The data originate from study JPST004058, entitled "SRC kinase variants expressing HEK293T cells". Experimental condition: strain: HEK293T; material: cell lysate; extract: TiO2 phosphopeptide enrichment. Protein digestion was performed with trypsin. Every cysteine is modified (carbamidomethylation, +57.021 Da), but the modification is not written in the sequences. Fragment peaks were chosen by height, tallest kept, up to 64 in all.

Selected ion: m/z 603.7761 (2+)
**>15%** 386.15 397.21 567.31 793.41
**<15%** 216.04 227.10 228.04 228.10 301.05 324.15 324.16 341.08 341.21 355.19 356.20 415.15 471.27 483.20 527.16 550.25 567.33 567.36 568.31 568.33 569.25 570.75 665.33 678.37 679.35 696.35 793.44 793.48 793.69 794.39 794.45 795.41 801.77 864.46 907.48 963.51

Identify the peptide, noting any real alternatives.
Y(ph)GIPEPPEPK
Match confidence: firm

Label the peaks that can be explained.
ion	m/z
int(PE)	227.10
b2	301.05
int(PEP)	324.16
a3	386.15
y7^2	397.21
int(PEPPE)	550.25
y5	567.31
y6	696.35
y7	793.41
y9	963.51

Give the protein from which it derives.
RNA-binding protein 5 (RBM5, P52756), residues 712 to 721; number of other genes with the same peptide: 1.

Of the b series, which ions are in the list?
b2.

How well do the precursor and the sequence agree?
The m/z calculates to 603.7758, so the error is +0.6 ppm.

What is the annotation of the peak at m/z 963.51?
Peak at m/z 963.51, assigned y9: the last 9 residues (GIPEPPEPK), charge 1+.